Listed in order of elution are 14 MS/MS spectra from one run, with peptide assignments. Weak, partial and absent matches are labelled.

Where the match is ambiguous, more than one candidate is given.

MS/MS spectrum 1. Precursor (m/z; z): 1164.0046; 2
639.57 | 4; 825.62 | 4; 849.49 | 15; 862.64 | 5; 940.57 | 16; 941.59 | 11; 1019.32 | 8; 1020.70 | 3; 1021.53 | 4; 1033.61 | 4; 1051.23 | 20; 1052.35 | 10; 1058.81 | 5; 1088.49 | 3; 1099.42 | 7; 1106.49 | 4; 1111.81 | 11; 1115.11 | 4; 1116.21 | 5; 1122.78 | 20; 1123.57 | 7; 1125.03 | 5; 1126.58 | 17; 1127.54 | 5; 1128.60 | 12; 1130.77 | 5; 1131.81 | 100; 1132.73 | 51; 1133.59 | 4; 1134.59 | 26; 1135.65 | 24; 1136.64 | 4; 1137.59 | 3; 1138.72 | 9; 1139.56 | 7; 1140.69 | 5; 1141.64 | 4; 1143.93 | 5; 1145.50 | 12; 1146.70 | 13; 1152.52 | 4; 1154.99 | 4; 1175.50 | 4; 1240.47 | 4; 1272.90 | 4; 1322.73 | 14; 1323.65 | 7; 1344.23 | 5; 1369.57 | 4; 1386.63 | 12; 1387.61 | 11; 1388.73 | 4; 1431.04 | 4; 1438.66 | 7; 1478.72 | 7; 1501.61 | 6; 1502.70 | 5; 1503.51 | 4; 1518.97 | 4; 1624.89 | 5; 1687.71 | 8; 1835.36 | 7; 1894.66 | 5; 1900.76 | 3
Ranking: {"PKHEFSVDM(ox)TC(cam)EGC(cam)AEAVSR selected as M+1": "highly likely"}
Chemical formula: C94H148N28O35S3
Backbone bonds with an ion: 7 of 19
Protein: Copper transport protein ATOX1 (Atox1, O08997)
Protein's organism: Mus musculus
Precursor neutral mass: 2325.995 Da (M+1 peak)
Peak identities: y8 at 849.49, y10 at 1138.72, y12 at 1386.63, y13 at 1501.61, y15 at 1687.71, y18++ at 1051.23, y19++ at 1115.11, b7 at 825.62, b8 at 940.57, y12-NH3 at 1369.57, b8 M+1 at 941.59, y10 M+1 at 1139.56, y12 M+1 at 1387.61, y13 M+1 at 1502.70

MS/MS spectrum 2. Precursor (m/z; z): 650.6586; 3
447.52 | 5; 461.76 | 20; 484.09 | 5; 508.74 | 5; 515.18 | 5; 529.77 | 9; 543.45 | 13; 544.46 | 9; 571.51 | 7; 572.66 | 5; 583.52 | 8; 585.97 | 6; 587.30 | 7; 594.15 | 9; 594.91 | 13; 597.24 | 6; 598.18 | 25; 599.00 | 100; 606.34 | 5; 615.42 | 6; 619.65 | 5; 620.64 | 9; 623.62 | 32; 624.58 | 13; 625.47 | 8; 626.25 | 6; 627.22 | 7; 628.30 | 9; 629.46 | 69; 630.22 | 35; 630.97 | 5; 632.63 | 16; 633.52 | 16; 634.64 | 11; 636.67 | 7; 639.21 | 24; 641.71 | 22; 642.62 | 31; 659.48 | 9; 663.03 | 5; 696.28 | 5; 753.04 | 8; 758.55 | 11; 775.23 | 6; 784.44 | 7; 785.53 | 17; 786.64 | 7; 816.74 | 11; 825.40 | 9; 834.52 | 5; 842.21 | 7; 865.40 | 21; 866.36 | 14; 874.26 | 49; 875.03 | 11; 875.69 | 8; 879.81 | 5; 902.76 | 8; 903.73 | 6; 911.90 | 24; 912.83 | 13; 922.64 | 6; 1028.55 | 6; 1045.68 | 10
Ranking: {"KGQIC(cam)VVHYTGM(ox)LQN(deam)GK": "more likely than not"}
Precursor neutral mass: 1948.954 Da
Peak identities: y8 at 865.40, y9 at 1028.55, y16++ at 911.90, b5 at 587.30, b7 at 785.53, b8 at 922.64, b8++ at 461.76, b9++ at 543.45, b10++ at 594.15, b14++ at 816.74, b15++ at 874.26, b7 M+1 at 786.64, y8 M+1 at 866.36

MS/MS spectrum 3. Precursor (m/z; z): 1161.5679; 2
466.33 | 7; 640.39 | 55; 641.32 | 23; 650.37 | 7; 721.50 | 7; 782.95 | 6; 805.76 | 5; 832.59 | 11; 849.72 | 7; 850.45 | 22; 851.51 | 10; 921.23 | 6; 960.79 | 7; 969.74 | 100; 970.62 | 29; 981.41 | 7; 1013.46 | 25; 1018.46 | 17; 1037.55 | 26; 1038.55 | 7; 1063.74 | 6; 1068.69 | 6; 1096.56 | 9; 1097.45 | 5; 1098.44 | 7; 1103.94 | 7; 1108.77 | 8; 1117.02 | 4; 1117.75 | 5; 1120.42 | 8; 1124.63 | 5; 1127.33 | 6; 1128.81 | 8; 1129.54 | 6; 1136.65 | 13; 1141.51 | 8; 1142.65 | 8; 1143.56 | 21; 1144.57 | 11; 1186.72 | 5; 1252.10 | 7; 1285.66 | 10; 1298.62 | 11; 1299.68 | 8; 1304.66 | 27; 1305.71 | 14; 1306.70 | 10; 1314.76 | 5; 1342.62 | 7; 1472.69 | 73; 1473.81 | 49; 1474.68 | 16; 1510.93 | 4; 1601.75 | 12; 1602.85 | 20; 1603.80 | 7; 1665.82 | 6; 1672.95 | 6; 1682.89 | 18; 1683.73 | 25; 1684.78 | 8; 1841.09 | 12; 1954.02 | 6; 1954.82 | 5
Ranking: {"APESPPAAEPAPAVGPAGDPC(pam)PPR": "more likely than not"}
Precursor neutral mass: 2321.121 Da
Peak identities: y5 at 640.39, y10 at 1037.55, y11 at 1136.65, y13 at 1304.66, y15 at 1472.69, y16 at 1601.75, y17 at 1672.95, y19 at 1841.09, y19++ at 921.23, y20++ at 969.74, y21++ at 1013.46, b7 at 650.37, b8 at 721.50, b9 at 850.45, b11 at 1018.46, b13 at 1186.72, b14 at 1285.66, b15 at 1342.62, b17 at 1510.93, b19 at 1682.89, b21 at 1954.02, y22-H2O++ at 1068.69, b19-NH3 at 1665.82, a15 at 1314.76, y5 M+1 at 641.32, b9 M+1 at 851.51, y10 M+1 at 1038.55, y13 M+1 at 1305.71, y15 M+1 at 1473.81

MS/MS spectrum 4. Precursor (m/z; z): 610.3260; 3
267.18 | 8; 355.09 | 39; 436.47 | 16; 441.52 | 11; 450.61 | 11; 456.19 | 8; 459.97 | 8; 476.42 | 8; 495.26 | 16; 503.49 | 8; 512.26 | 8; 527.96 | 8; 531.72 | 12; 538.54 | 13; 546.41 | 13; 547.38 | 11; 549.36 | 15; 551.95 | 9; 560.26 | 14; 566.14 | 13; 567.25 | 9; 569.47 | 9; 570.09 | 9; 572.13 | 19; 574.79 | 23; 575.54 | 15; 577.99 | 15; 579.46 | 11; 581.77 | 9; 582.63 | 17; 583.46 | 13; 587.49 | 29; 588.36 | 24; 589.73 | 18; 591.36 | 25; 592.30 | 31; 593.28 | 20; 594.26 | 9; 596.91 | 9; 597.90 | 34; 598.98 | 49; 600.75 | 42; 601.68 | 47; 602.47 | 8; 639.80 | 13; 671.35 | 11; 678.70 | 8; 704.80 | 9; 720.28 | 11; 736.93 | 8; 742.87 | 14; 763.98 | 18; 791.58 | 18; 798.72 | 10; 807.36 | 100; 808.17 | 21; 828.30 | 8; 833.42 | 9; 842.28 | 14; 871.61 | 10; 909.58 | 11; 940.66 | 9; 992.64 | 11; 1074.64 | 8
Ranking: {"NTSSN(deam)RPLSPHLTIYK": "less likely"}
Precursor neutral mass: 1827.956 Da
Peak identities: y13++ at 763.98, y14++ at 807.36, b11++ at 596.91, b15++ at 842.28, y7 or b8 at 871.61

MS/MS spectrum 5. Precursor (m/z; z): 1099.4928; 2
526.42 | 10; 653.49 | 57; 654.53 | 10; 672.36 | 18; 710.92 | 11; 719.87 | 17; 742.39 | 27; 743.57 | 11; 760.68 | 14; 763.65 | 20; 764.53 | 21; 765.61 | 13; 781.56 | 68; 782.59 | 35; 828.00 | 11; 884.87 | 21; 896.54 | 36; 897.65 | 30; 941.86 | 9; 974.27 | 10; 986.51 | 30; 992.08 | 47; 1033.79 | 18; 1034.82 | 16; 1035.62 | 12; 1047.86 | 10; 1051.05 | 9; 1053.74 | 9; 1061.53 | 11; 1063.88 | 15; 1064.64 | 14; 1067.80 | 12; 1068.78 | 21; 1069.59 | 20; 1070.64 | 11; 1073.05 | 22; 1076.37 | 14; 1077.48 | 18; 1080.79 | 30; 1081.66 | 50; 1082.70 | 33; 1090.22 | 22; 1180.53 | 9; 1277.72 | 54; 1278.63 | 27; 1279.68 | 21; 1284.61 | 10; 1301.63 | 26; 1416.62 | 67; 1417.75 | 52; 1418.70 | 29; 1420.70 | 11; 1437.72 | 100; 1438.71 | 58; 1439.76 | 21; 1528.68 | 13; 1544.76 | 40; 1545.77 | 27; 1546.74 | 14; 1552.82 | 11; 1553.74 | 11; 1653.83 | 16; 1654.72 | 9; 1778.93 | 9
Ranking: {"SQTNLTDC(cam)PFHDQ(deam)PHLMR": "highly likely"}
Chemical formula: C92H140N28O31S2
Mass error: +1.4 ppm
Backbone bonds with an ion: 7 of 17
Protein: Cystatin-C (Cst3, P21460)
Protein's organism: Mus musculus
Precursor neutral mass: 2196.971 Da
Peak identities: y5 at 653.49, y11 at 1438.71, y11++ at 719.87, y13++ at 828.00, y15++ at 941.86, y16++ at 992.08, b7 at 760.68, b11 at 1301.63, b12 at 1416.62, y6-H2O at 764.53, y11-H2O at 1420.70, b5-H2O at 526.42, b7-H2O at 742.39, b11-NH3 at 1284.61, b13-NH3 at 1528.68, y5 M+1 at 654.53, b7-H2O M+1 at 743.57, y6-H2O M+1 at 765.61, b12 M+1 at 1417.75, y11 M+1 at 1439.76

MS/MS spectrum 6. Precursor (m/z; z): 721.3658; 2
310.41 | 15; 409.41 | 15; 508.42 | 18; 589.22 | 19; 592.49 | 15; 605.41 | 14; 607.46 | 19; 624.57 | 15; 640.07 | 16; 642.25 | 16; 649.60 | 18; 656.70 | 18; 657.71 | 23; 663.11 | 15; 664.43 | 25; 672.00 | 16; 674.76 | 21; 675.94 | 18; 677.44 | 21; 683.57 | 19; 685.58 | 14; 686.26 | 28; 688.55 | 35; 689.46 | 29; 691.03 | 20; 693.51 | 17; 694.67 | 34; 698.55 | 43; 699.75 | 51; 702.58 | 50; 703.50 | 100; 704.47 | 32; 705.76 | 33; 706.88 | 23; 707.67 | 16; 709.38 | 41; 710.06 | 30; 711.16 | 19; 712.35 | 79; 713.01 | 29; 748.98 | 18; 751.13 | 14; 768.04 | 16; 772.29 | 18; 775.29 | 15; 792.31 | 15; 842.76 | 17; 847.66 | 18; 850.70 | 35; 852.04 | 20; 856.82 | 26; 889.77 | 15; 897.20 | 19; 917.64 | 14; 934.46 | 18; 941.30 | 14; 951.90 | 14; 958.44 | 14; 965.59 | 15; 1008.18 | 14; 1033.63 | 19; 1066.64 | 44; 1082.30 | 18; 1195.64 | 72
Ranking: {"VFETDN(deam)NIVVYK": "more likely than not", "VFETDNN(deam)IVVYK": "less likely"}
Protein: 6-pyruvoyl tetrahydrobiopterin synthase (Pts, Q9R1Z7)
Protein's organism: Mus musculus
Precursor neutral mass: 1440.717 Da
Peak identities for the first candidate: y2 at 310.41, y3 at 409.41, y4 at 508.42, y7 at 850.70, y8 at 965.59, y9 at 1066.64, y10 at 1195.64, y11++ at 672.00, b5 at 592.49, b8 at 934.46, b9 at 1033.63, prec-H2O++ at 712.35

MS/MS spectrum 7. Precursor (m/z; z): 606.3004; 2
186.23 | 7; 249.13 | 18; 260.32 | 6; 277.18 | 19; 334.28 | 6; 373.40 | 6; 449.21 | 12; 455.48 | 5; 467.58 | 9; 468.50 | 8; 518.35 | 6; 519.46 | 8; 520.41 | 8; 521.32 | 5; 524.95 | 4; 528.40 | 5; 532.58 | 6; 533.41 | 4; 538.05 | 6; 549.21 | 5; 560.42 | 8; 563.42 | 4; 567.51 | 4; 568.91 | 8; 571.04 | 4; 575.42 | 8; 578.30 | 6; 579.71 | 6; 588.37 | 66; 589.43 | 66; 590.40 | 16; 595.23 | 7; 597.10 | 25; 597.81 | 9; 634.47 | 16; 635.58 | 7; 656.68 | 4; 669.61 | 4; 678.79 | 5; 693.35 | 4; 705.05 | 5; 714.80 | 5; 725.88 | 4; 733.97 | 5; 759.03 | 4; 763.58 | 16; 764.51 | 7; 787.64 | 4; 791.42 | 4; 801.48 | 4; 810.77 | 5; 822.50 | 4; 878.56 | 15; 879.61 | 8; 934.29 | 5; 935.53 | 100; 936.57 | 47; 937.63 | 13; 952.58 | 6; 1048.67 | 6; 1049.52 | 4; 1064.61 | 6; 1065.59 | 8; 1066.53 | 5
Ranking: {"FED(cam)ENFILK": "more likely than not"}
Precursor neutral mass: 1210.586 Da
Peak identities: y2 at 260.32, y3 at 373.40, y4 at 520.41, y5 at 634.47, y6 at 763.58, y7 at 935.53, y8 at 1064.61, b2 at 277.18, b3 at 449.21, b4 at 578.30, b7 at 952.58, b8 at 1065.59, a2 at 249.13, y5 M+1 at 635.58, y6 M+1 at 764.51, y7 M+1 at 936.57, b8 M+1 at 1066.53

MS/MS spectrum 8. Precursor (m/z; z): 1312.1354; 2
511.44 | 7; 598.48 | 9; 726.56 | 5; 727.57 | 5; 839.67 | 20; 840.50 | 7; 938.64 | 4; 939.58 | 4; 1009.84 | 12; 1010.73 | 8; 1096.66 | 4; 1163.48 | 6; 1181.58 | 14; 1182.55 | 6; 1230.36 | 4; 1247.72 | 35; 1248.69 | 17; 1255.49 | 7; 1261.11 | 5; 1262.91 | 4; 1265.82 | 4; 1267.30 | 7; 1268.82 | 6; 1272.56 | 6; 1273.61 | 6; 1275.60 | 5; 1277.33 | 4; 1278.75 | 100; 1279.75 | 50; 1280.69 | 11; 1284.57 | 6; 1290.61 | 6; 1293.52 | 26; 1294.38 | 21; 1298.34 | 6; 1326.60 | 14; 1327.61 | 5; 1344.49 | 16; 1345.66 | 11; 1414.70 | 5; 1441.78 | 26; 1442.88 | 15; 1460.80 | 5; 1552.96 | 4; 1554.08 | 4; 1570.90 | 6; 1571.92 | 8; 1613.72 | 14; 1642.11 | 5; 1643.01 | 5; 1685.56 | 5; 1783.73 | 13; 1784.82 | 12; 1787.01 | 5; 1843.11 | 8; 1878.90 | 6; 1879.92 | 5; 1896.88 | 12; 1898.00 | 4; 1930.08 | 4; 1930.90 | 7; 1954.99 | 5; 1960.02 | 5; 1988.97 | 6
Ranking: {"LGSSSSSSSGGSAEYPGDAVLQSPGLPK selected as M+1": "more likely than not", "LGSSSSSSSGGSAEYPGDAVLQ(deam)SPGLPK": "less likely"}
Protein: Pancreatic progenitor cell differentiation and proliferation factor (Ppdpf, Q9CR37)
Protein's organism: Mus musculus
Precursor neutral mass: 2622.256 Da (M+1 peak)
Peak identities for the first candidate: y5 at 511.44, y6 at 598.48, y7 at 726.56, y8 at 839.67, y9 at 938.64, y10 at 1009.84, y13 at 1278.75, y15 at 1570.90, y16 at 1642.11, y19 at 1843.11, y20 at 1930.08, b15 at 1344.49, b18 at 1613.72, b20 at 1783.73, b21 at 1896.88, y15-H2O at 1552.96, b14-H2O at 1163.48, b15-H2O at 1326.60, b21-H2O at 1878.90, b14 or y12 at 1181.58, y14 or b16 at 1441.78, y8 M+1 at 840.50, y10 M+1 at 1010.73, y13 M+1 at 1279.75, b15-H2O M+1 at 1327.61, b15 M+1 at 1345.66, y15 M+1 at 1571.92, y16 M+1 at 1643.01, b20 M+1 at 1784.82, b21-H2O M+1 at 1879.92, b21 M+1 at 1898.00

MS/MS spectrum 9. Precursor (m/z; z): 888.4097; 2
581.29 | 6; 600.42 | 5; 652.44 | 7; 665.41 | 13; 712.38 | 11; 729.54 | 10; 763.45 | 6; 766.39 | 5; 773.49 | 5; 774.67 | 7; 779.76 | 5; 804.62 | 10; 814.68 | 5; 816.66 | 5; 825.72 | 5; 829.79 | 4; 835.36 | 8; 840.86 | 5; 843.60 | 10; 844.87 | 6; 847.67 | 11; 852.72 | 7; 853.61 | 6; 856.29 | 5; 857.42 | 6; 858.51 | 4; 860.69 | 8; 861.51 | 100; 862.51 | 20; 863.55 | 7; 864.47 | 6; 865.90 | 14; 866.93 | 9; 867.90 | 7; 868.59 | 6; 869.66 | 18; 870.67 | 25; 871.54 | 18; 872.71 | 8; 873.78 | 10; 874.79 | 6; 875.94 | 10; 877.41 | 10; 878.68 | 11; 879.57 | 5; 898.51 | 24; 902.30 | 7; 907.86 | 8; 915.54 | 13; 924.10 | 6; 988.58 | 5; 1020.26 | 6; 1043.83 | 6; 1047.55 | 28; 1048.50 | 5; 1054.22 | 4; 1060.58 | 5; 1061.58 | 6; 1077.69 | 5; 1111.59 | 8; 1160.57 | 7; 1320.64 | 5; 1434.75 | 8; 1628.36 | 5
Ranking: {"NNINC(cam)LWPVSC(pam)QEK": "more likely than not"}
Precursor neutral mass: 1774.805 Da
Peak identities: y5 at 665.41, y7 at 861.51, y8 at 1047.55, y9 at 1160.57, y10 at 1320.64, y11 at 1434.75, b6 at 729.54, b7 at 915.54, b9 at 1111.59, b6-NH3 at 712.38, b7-NH3 at 898.51, y7 M+1 at 862.51, y8 M+1 at 1048.50

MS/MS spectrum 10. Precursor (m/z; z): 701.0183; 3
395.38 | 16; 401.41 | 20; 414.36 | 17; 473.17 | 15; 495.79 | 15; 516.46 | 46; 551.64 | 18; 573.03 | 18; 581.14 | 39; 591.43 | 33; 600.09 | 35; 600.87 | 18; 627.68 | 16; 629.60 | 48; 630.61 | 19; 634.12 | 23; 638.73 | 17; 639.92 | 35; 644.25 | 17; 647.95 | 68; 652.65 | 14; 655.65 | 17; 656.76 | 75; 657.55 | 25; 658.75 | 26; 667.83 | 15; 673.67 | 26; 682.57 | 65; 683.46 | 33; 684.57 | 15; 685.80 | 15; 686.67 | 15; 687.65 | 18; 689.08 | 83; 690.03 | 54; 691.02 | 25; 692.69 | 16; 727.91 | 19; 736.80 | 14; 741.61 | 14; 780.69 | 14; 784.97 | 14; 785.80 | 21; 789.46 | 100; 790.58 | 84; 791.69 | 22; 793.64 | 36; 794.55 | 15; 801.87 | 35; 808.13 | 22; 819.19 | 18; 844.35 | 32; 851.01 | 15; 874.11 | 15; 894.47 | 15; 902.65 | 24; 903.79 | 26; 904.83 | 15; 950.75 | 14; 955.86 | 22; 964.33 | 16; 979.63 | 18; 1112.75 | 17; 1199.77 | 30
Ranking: {"VTPGELQKQSMLQEMPER": "less likely"}
Precursor neutral mass: 2100.033 Da
Peak identities: y3 at 401.41, y6 at 789.46, y6++ at 395.38, y11++ at 689.08, y14++ at 874.11, b11 at 1199.77, b12++ at 656.76, b14++ at 785.80, b15++ at 851.01, b17++ at 964.33, b11-H2O++ at 591.43, y7 or y15++ at 902.65

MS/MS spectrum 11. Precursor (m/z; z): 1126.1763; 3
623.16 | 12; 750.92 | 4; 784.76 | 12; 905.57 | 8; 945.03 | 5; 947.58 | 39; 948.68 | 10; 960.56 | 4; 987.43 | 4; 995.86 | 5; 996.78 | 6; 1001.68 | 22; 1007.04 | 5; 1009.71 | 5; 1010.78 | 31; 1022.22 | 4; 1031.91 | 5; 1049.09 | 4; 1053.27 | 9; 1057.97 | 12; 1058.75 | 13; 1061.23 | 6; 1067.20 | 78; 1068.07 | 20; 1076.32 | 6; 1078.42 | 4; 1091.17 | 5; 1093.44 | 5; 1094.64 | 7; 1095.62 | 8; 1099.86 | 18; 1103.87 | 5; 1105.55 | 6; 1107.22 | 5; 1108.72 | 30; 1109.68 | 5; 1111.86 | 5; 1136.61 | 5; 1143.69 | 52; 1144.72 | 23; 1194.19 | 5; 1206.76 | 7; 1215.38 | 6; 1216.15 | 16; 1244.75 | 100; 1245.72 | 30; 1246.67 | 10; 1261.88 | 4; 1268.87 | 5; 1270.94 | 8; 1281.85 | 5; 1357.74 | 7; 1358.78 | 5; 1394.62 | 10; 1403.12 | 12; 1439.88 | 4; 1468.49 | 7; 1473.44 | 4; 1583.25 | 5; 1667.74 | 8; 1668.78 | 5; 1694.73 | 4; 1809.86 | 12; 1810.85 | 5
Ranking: {"AAADLMTYC(cam)DAHAC(pam)EDPLITPVPTSENPFR": "less likely"}
Precursor neutral mass: 3375.507 Da
Peak identities: y8 at 947.58, y10 at 1143.69, y11 at 1244.75, y11++ at 623.16, y12 at 1357.74, y14++ at 784.76, y22++ at 1270.94, y24++ at 1403.12, y25++ at 1468.49, b15 at 1694.73, b16 at 1809.86, b16++ at 905.57, b18++ at 1010.78, b19++ at 1067.20, b10-H2O at 1094.64, b17-H2O++ at 945.03, b18-H2O++ at 1001.68, b19-H2O++ at 1057.97, b20-H2O++ at 1108.72, b22-H2O++ at 1206.76, y8 M+1 at 948.68, y10 M+1 at 1144.72, y11 M+1 at 1245.72, y12 M+1 at 1358.78, b16 M+1 at 1810.85

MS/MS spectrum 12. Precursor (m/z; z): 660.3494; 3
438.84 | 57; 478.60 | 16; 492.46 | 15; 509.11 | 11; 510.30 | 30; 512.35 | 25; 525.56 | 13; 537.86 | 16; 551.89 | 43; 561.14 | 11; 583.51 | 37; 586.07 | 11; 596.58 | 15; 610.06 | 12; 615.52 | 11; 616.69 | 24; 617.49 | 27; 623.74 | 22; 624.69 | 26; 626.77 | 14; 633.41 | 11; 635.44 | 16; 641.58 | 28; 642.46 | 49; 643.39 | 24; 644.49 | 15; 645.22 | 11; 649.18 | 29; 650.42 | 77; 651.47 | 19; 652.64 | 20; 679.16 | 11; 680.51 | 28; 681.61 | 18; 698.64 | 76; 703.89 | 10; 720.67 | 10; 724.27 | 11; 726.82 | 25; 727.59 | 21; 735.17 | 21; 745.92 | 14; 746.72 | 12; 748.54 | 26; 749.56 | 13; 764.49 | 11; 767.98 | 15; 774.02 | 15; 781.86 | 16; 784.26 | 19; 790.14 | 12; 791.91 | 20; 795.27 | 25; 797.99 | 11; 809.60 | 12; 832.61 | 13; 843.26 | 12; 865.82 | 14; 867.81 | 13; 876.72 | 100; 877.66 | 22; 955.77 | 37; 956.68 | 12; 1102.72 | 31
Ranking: {"IINELPQFFPVGLPQHE selected as M+1": "less likely", "IINELPQ(deam)FFPVGLPQHE": "less likely", "IIN(deam)ELPQFFPVGLPQHE": "less likely"}
Precursor neutral mass: 1978.026 Da (M+1 peak)
Peak identities for the first candidate: y4 at 510.30, y8++ at 438.84, y9++ at 512.35, y10++ at 586.07, y12++ at 698.64, b5 at 583.51, b8 at 955.77, b8++ at 478.60, b9 at 1102.72, b9++ at 551.89, b13++ at 735.17, y6 or b6 at 680.51, y15++ or y8 at 876.72, b8 M+1 at 956.68

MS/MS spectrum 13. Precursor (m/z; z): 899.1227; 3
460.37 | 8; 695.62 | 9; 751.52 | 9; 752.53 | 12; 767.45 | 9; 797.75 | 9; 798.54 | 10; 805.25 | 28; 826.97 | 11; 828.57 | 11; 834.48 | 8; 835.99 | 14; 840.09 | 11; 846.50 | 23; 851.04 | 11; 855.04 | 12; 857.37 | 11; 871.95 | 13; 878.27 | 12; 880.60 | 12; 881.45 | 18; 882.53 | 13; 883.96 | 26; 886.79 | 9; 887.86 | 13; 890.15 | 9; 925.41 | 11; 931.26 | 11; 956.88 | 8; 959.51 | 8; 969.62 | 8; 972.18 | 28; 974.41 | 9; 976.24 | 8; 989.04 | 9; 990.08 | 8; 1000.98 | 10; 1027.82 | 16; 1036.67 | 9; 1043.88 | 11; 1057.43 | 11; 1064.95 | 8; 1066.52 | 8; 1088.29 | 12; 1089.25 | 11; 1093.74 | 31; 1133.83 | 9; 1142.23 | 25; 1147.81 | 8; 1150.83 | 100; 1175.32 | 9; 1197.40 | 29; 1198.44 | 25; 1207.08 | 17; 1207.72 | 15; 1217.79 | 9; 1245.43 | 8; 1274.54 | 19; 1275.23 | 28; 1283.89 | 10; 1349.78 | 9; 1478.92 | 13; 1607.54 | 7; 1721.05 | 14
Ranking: {"EVLPKQGQLS(ph)VEDVTTM(ox)VLC(cam)KPK": "less likely"}
Precursor neutral mass: 2694.346 Da
Peak identities: y9 at 1093.74, y17++ at 1000.98, y18++ at 1064.95, y22++ at 1283.89, b8 at 880.60, b21-H2O++ at 1217.79, b7 or b13++ at 752.53

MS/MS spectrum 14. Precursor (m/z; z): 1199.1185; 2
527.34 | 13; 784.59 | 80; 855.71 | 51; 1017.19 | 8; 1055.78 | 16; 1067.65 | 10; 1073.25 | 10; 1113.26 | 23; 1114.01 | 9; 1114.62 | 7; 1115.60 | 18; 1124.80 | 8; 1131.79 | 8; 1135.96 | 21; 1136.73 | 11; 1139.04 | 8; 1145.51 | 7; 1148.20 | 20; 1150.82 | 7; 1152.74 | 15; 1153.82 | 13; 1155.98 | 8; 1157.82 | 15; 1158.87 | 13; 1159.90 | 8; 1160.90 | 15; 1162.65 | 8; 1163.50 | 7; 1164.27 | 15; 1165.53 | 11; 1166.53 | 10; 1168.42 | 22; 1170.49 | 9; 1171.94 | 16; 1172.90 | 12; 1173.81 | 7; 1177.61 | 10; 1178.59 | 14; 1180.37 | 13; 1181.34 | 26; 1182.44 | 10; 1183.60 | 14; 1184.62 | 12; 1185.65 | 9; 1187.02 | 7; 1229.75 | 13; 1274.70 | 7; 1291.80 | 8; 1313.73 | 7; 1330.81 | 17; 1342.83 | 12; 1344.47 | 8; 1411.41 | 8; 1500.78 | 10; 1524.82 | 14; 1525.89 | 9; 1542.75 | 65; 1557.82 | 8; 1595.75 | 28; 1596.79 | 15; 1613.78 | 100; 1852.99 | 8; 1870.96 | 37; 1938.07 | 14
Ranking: {"ALNVEPDGTGLTC(pam)SLAPNILSQL": "about even"}
Precursor neutral mass: 2396.222 Da
Peak identities: y7 at 784.59, y8 at 855.71, y10 at 1055.78, y11 at 1229.75, y12 at 1330.81, y14 at 1500.78, y18 at 1870.96, b5 at 527.34, b11 at 1067.65, b13 at 1342.83, b15 at 1542.75, b16 at 1613.78, b19 at 1938.07, y12-NH3 at 1313.73, y18-H2O at 1852.99, b12-H2O at 1150.82, b15-H2O at 1524.82, b16-H2O at 1595.75, b15-H2O M+1 at 1525.89, b16-H2O M+1 at 1596.79

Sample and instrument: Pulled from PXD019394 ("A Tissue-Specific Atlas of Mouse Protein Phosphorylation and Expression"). This one is from Mus musculus. Part of a tissue atlas of mouse protein expression and phosphorylation across nine tissues. These runs hold brain protein expression profiled by GeLC-MS, with 12 gel slices, and testis phosphoproteome profiled by SCX fractionation and IMAC enrichment, with 12 fractions each injected twice. Protein digestion was performed with trypsin. Spectra were recorded on LTQ Orbitrap using CID fragmentation. MS2 resolution: low (0.5 m/z tolerance).